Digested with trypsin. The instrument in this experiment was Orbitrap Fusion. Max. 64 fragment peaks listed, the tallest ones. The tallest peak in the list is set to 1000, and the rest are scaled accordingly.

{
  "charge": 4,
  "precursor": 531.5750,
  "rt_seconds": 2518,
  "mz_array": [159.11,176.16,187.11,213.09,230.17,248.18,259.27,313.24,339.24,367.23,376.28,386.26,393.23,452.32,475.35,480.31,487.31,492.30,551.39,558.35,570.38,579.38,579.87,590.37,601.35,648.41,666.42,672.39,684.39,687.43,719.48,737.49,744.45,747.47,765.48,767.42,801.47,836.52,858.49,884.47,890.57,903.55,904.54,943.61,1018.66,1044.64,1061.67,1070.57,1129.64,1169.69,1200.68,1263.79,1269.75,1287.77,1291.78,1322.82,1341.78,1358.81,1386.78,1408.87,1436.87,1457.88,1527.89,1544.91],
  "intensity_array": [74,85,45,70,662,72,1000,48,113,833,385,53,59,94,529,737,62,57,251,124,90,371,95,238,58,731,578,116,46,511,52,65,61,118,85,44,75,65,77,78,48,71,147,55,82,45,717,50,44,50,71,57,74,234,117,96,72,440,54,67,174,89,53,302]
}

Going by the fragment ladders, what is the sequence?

The precursor appears at m/z 531.5750 with charge 4+; its neutral mass is 2122.271 Da.

y series, reading in from the C-terminus, initial value water plus a proton (19.018):
y1 376.28: +357.26 = K(+229.16)
y2 475.35: +99.07 = V
y3 590.37: +115.02 = D
y4 687.43: +97.06 = P
y5 801.47: +114.04 = N
y7 1287.77: +486.30 = a gap that fits E + K(+229.16) (order open)
y8 1358.81: +71.04 = A
y9 1457.88: +99.07 = V
y10 1544.91: +87.03 = S
Gap from the last y ion to MH+: 578.37 = a stretch that the mass alone does not identify

From a start of one proton (1.007), the b ions read from the N-terminal end:
b1 367.23: +366.22 = H with the terminal +229.16
b2 480.31: +113.08 = L/I
b3 579.38: +99.07 = V
b4 666.42: +87.04 = S
b5 765.48: +99.06 = V
b6 836.52: +71.04 = A
b8 1322.82: +486.30 = a gap that fits E + K(+229.16) (order open)
b9 1436.87: +114.05 = N

Reading, N- to C-terminus: (tmt)-HLVSVA[gap 486.30]NPDVK(tmt) (unresolved stretches are given as masses). L = Leu or Ile.

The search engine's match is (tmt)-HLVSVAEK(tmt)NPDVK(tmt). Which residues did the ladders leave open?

The gap of 486.30 is EK(tmt), calculated 486.300.
The whole peptide comes to 2122.272 Da, against 2122.271 measured.

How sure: 0.99
Peak identities:
mz,ion
376.28,y1
475.35,y2
590.37,y3
687.43,y4
801.47,y5
579.87,y6++
1287.77,y7
1358.81,y8
1457.88,y9
1544.91,y10
367.23,b1
480.31,b2
579.38,b3
666.42,b4
765.48,b5
836.52,b6
1322.82,b8
1436.87,b9
1341.78,y8-NH3
1527.89,y10-NH3
648.41,b4-H2O
747.47,b5-H2O
339.24,a1
452.32,a2
551.39,a3
737.49,a5
1408.87,a9
159.11,internal VS-CO
187.11,internal VS
213.09,internal PD
487.31,internal EK(tmt)
558.35,internal AEK(tmt)
601.35,internal EK(tmt)N
672.39,internal AEK(tmt)N
684.39,internal K(tmt)NPD
230.17,whole tag